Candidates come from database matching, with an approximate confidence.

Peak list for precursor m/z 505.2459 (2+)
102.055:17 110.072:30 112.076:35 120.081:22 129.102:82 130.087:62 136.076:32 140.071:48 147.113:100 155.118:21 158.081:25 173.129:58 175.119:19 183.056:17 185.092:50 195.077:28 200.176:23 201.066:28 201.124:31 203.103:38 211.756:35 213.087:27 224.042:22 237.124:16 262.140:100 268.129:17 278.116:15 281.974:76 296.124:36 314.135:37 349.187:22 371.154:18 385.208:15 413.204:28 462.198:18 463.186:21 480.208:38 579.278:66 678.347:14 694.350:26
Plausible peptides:
1) ETTVVW(diox)DK | highly likely
Formula: C44H68N10O17 | Calculated monoisotopic mass: 1008.4764 Da | Precursor mass error: +0.8 ppm | Matched intensity: 46% | Bond coverage: 5 of 7 | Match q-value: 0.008 | Measured neutral mass: 1008.477 Da
Ion assignments:
- a1, 102.055
- y1-H2O, 129.102
- y1-NH3, 130.087
- y1, 147.113
- a2, 203.103
- b2-H2O, 213.087
- y2, 262.140
- b3-H2O, 314.135
- b4-H2O, 413.204
- y3-H2O, 462.198
- y3-NH3, 463.186
- y3, 480.208
- y4, 579.278
- y5, 678.347

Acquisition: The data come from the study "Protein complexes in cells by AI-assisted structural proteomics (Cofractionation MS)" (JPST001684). The biological material was derived from Bacillus subtilis subsp. subtilis str. 168. Sample conditions: strain: 168. Cleaved with trypsin. Which instrument? Q Exactive.